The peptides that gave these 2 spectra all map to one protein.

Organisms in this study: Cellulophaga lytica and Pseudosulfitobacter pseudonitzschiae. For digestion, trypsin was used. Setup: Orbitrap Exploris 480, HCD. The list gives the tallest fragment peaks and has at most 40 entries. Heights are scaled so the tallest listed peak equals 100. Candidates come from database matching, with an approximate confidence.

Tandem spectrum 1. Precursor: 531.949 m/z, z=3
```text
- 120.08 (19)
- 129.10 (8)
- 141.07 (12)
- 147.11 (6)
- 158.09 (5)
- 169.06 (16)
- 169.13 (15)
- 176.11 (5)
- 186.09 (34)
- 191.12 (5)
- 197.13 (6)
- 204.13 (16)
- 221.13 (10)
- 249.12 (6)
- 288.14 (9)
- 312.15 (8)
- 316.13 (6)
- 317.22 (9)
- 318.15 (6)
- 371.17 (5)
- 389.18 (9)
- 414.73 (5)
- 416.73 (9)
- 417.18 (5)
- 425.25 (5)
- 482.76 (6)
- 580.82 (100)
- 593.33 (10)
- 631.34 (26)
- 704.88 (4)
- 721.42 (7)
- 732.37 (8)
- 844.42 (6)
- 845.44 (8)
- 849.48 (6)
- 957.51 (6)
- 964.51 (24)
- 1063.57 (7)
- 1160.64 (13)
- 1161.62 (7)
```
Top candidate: ANFTPVDQKFEIGK
How sure: near certain
Ion assignments:
120.08 F immonium
129.10 y1-H2O
147.11 y1
158.09 a2
169.06 b2-NH3
169.13 int PV-CO
186.09 b2
197.13 int PV
204.13 y2
221.13 int FT-CO
249.12 int FT
312.15 int PVD
316.13 b3-NH3
317.22 y3
416.73 y7-NH3 2+
417.18 b4-NH3
425.25 y7 2+
482.76 y8 2+
580.82 y10 2+
593.33 y5
631.34 y11 2+
704.88 y12 2+
721.42 y6
849.48 y7
964.51 y8
1063.57 y9
1160.64 y10

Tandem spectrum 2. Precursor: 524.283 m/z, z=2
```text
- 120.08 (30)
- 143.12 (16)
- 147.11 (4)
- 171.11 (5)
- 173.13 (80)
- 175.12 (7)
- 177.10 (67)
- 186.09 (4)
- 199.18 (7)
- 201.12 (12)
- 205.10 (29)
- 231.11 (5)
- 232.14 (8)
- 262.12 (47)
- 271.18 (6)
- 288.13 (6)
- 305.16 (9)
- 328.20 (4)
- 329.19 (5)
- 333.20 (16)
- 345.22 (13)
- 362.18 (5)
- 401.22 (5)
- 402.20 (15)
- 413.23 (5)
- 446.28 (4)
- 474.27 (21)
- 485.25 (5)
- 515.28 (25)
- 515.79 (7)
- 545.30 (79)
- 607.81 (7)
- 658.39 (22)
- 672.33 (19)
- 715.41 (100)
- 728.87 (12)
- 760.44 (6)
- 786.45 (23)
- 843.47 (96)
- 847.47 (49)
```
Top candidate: GFGAGLAELGR
How sure: near certain
Ion assignments:
120.08 F immonium
143.12 int GL-CO
171.11 int GL
175.12 y1
177.10 a2
186.09 int GAG
205.10 b2
232.14 y2
262.12 b3
328.20 y3-NH3
345.22 y3
413.23 y9-H2O 2+
474.27 y4
485.25 b6-H2O
515.28 prec-H2O 2+
545.30 y5
658.39 y6
715.41 y7
786.45 y8
843.47 y9

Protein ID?
1-deoxy-D-xylulose-5-phosphate synthase (Celly_0399, F0RIA8, Cellulophaga lytica).

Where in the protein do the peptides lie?
GFGAGLAELGR (15-25), ANFTPVDQKFEIGK (174-187).

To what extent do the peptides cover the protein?
25 of its 317 residues (8%).